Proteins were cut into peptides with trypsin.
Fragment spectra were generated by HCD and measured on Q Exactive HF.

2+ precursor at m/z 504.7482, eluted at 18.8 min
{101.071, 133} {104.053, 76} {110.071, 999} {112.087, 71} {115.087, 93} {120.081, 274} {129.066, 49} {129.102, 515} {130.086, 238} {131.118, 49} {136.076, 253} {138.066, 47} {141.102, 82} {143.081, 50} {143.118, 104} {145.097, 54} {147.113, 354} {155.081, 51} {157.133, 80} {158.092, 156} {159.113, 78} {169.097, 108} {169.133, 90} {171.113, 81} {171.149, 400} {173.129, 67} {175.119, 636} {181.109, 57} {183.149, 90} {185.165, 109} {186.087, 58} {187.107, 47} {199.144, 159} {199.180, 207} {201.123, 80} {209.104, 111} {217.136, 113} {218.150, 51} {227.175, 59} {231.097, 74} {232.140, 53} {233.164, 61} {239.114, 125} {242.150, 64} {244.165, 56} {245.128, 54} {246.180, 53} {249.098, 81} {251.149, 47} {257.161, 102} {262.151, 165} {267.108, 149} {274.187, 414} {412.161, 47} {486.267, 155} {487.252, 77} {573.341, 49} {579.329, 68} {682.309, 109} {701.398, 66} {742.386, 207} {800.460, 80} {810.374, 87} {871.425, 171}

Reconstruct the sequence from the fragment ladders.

A neutral mass of 1007.482 Da follows from the precursor at m/z 504.7482 with charge 2+.

y series, C-terminal residue first, counted from water plus a proton (19.018):
y1 175.119: +156.101 = R
y2 232.140: +57.021 = G
y 579.329: +347.189 = an unread stretch
y 742.386: +163.057 = Y
y 871.425: +129.039 = E
From the final y ion to the whole peptide (MH+): 137.06 = H

Reading, N- to C-terminus: HEY[347.189]GR (unresolved stretches are given as masses).

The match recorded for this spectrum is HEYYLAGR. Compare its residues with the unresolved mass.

The gap of 347.189 is YLA, calculated 347.185.
The whole peptide comes to 1007.482 Da, against 1007.482 measured.

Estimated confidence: 0.99
Explained peaks:
* 175.119 = y1
* 232.140 = y2
* 579.329 = y5
* 742.386 = y6
* 871.425 = y7
* 267.108 = b2
* 158.092 = y1-NH3
* 249.098 = b2-H2O
* 412.161 = b3-H2O
* 239.114 = a2
* 242.150 = internal LAG
* 110.071 = imm H
* 112.087 = imm R-NH3
* 136.076 = imm Y